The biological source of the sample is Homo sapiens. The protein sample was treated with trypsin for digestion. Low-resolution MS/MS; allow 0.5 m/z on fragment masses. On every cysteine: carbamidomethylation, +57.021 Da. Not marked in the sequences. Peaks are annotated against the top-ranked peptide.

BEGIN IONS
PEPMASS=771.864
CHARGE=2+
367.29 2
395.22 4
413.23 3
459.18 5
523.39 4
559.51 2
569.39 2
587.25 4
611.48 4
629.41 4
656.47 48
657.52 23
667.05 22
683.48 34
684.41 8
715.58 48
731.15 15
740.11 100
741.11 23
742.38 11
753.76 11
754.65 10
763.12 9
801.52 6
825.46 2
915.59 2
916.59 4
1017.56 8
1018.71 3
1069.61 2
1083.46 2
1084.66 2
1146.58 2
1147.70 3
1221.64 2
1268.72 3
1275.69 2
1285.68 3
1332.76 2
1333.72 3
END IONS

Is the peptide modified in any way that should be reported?
Yes, the peptide has oxidation on M12.

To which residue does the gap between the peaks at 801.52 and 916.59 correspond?
A residue mass of 115.03, that of aspartate (D), matches the observed gap of 115.07.

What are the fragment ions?
y3 at 459.18, y4-H2O at 569.39, y4 at 587.25, y11^2 at 667.05, y5-NH3 at 683.48, y5-NH3 M+1 at 684.41, y12^2 at 715.58, b7 at 742.38, parent-H2O^2 at 763.12, y6 at 801.52, b8-H2O at 825.46, y7 at 916.59, y8 at 1017.56, y8 M+1 at 1018.71, b10 at 1084.66, y9 at 1146.58, b11 at 1221.64, y10 at 1275.69, y11 at 1332.76

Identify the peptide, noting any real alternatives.
IPGEETDTIQHM[+15.9949]R
Chance of being right: 0.99

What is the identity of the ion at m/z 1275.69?
m/z 1275.69 represents y10, namely the last 10 residues (EETDTIQHMR), charge 1+.

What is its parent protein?
Carnitine O-palmitoyltransferase 1, liver isoform (CPT1A, P50416), residues 317 to 329.